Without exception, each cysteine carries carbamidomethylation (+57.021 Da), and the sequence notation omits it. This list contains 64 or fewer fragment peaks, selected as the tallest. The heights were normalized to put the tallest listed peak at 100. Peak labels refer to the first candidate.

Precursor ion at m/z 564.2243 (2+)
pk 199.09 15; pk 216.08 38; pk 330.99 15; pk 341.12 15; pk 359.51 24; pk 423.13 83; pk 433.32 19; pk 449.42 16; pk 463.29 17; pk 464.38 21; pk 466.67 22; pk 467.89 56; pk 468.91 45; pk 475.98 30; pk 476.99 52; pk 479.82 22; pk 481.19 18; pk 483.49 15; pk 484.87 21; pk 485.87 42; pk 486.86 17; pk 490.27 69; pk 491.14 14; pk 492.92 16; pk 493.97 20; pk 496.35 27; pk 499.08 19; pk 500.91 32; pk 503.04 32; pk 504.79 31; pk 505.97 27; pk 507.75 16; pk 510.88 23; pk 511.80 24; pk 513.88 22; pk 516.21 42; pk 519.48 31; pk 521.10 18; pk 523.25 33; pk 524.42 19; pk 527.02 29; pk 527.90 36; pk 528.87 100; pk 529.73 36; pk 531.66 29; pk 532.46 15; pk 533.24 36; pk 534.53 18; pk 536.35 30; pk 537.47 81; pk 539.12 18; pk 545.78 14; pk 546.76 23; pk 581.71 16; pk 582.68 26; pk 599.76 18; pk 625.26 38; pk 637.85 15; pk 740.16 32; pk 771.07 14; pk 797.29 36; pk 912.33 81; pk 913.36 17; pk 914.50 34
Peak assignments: y3 423.13; y8 912.33; b2 216.08; y5 625.26; y7 797.29; b5 503.04; y6 740.16; y9++ 513.88; y8 13C 913.36; b2-NH3 199.09; b3 330.99
Rank 1: TNDGDAMTM(ox)R
Reliability: probable, 85%
Other possibilities: TNDGDAM(ox)TMR, unlikely, 10%
Precursor error: -3.8 ppm | Bonds covered: 6 of 9 | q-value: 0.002 | Observed mass: 1126.434 Da | Stretches of unproven order: A6-M7, T8-R10

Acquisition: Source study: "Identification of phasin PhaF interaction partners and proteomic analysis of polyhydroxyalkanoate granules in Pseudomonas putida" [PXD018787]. Taxon: Pseudomonas putida KT2440. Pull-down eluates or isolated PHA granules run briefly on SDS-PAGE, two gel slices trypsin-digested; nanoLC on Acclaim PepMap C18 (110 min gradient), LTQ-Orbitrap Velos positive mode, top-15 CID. Recorded for this sample: strain: KT2440; material: PHA granules; medium: M63 nitrogen-limited minimal medium with 15 mM sodium octanoate; time: 24 hours; extract: glycerol gradient granule isolation. The protease used was trypsin. Instrument: LTQ Orbitrap Velos (fragmentation by CID). Low-resolution MS/MS; allow 0.5 m/z on fragment masses.